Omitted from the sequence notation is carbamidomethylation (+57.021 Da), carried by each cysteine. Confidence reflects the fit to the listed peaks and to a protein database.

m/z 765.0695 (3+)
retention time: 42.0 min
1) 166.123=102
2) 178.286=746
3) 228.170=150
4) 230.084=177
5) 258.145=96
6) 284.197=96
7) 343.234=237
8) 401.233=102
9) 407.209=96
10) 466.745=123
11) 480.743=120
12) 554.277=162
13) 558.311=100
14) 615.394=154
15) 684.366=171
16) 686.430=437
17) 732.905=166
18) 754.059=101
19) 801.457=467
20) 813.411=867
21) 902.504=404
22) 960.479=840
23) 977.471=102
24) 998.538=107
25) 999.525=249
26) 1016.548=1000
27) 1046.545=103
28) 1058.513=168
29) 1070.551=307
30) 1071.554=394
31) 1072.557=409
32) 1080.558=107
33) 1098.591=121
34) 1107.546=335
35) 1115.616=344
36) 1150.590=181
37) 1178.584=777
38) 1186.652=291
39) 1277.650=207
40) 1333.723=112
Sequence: ERIEGVEFFAVNTDAQALRK
Probability correct: 98%
Mods: none
Share of listed intensity explained: 68%
Backbone bonds with an ion: 10 of 19
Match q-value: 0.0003
Protein's organism: Escherichia coli
Order not fixed by the main ion series: E1-V6, Q16-K20
Peak identities: y9 = 1016.548, b7 = 813.411, b8 = 960.479, b10 = 1178.584, y7 = 801.457, y6 = 686.430, y8 = 902.504, y10 = 1115.616, b9 = 1107.546, y11 = 1186.652, y9-NH3 = 999.525, b11 = 1277.650, a10 = 1150.590, b6 = 684.366, b9++ = 554.277, y5 = 615.394, y10-NH3 = 1098.591, b8++ = 480.743, y12 = 1333.723, y9-H2O = 998.538, y7++ = 401.233, y10++ = 558.311, b7++ = 407.209

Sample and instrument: Derived from Escherichia coli. Anti-FLAG pulldown with TEV elution; sulfo-SDA crosslinking (50-1000 µM) with UV stimulation at 365 nm; LysC/trypsin digestion; Superdex peptide SEC fractionation; nanoLC on 50 cm EASY-Spray C18; Orbitrap Fusion Lumos DDA with HCD; xiSEARCH. Experimental condition: run type: fraction series; strain: K12; material: affinity pull-down eluate from cell lysate; genotype: SPA-tagged nusG; treatment: anti-FLAG pull-down, bait NusG; extract: sulfo-SDA crosslinked tryptic peptides, peptide size exclusion fraction; fraction: SEC fraction 08. Digestion enzyme: trypsin. MS/MS acquired on Orbitrap Fusion Lumos.